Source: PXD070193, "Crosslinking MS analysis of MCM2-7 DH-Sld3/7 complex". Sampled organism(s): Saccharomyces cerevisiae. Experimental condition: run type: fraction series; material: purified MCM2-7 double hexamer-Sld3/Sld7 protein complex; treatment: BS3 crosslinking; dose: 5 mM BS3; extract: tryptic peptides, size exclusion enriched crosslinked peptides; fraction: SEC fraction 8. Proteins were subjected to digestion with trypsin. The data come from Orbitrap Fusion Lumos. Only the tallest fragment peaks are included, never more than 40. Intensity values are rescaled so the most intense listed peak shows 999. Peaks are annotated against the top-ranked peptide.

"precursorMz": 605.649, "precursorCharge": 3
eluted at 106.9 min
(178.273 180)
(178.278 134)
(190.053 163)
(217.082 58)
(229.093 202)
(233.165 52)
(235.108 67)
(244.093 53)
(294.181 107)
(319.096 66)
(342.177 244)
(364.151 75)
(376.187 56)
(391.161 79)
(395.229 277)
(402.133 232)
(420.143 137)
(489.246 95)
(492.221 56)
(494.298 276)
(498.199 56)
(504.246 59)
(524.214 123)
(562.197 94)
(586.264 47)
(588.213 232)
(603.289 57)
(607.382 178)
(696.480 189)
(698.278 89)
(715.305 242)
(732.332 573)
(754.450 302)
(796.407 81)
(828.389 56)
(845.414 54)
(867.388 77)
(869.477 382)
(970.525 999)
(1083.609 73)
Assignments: 294.181 is y2, 395.229 is y3, 494.298 is y4, 607.382 is y5, 754.450 is y6, 869.477 is y7, 970.525 is y8, 1083.609 is y9, 229.093 is b2, 342.177 is b3, 489.246 is b4, 603.289 is b5, 732.332 is b6, 845.414 is b7, 586.264 is b5-NH3, 715.305 is b6-NH3, 828.389 is b7-NH3, 217.082 is int TD, 244.093 is int NE, 364.151 is int TDF, 376.187 is int DFL, 391.161 is int FNE, 504.246 is int LFNE
Peptide candidates:
1) NNLFNEITDFLVTFK: 0.99
Elemental formula: C85H127N19O25
Calculated monoisotopic mass: 1813.9251 Da
Explained intensity: 69%
Bond coverage: 12 of 14
Source protein: DNA replication licensing factor MCM7 (MCM7, P38132)
Protein positions: 15-29
Protein's organism: Saccharomyces cerevisiae
Measured neutral mass: 1813.925 Da
Stretches of unproven order: F14-K15